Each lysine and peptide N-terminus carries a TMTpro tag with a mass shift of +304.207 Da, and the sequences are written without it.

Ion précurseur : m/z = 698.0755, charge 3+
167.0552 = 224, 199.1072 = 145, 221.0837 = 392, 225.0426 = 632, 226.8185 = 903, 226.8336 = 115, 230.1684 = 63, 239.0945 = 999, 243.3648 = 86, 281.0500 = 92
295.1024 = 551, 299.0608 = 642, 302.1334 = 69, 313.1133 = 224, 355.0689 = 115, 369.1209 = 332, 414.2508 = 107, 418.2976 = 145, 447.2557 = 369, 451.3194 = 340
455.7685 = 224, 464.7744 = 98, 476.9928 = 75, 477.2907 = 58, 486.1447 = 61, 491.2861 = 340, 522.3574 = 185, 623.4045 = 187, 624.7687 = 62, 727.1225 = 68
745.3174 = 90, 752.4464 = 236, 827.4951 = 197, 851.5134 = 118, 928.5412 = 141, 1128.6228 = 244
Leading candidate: LID(-h2o)QATAEIVETAK (prob. 0.85)
Modifications: dehydration on D3; Theoretical neutral mass: 2091.2073 Da; Explained intensity: 21%; Backbone bonds with an ion: 9 of 13; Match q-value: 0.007
Fragment matches:
302.1334 → int. TAE
418.2976 → b1
451.3194 → y1
522.3574 → y2
623.4045 → y3
752.4464 → y4
827.4951 → b5
851.5134 → y5
928.5412 → b6
1128.6228 → b8

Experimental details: The digesting enzyme was trypsin. Spectra were acquired on Orbitrap Fusion Lumos.